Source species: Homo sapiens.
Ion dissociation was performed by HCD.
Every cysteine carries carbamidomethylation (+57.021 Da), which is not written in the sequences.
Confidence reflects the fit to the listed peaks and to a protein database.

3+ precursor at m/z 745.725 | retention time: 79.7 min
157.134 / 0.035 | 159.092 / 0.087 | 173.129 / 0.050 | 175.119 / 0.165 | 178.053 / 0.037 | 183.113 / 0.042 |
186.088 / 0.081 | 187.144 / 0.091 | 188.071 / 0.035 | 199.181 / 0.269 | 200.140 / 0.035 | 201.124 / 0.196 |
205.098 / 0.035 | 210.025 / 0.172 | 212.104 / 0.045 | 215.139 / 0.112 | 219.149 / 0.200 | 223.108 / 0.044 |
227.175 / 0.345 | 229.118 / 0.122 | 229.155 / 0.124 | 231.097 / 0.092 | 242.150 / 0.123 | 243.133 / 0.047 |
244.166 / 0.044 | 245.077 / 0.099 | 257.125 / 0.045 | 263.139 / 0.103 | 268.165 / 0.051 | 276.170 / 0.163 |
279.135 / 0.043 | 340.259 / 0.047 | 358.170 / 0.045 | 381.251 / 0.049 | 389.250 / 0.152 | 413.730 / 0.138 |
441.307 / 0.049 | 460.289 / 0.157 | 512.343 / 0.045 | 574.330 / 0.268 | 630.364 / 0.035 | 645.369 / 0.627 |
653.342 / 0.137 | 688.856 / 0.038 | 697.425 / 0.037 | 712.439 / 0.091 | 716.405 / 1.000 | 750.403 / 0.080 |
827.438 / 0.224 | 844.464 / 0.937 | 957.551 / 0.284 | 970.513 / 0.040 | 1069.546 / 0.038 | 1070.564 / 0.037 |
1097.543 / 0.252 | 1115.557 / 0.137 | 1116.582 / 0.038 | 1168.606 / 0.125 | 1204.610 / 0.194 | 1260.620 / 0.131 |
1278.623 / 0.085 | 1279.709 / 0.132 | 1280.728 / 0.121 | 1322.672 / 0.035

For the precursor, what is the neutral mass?
From (m/z − 1.00728) × 3 we get 2234.153 Da.

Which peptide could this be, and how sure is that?
1. LLLTAGQSEDSYLQAANALTR - 0.99

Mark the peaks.
y1: 175.119
int GQ: 186.088
int LT-CO: 187.144
a2: 199.181
int LT: 215.139
b2: 227.175
int LQ: 242.150
int ED: 245.077
int AGQ: 257.125
y2: 276.170
b3: 340.259
int TAGQ: 358.170
y3: 389.250
y8-H2O^2: 413.730
b4: 441.307
y4: 460.289
b5: 512.343
y5: 574.330
y6: 645.369
b7: 697.425
y7: 716.405
y8-NH3: 827.438
y8: 844.464
y9: 957.551
b11-H2O: 1097.543
b11: 1115.557
b12-H2O: 1260.620
b12: 1278.623
y12: 1322.672

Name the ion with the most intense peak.
Assignment for m/z 716.405: y7, i.e. the last 7 residues (AANALTR), charge 1+.

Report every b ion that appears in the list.
b2, b3, b4, b5, b7, b11 and b12.

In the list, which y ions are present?
y1, y2, y3, y4, y5, y6, y7, y8, y9 and y12.

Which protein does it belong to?
Collagen alpha-3(VI) chain (COL6A3, P12111), residues 748 to 768.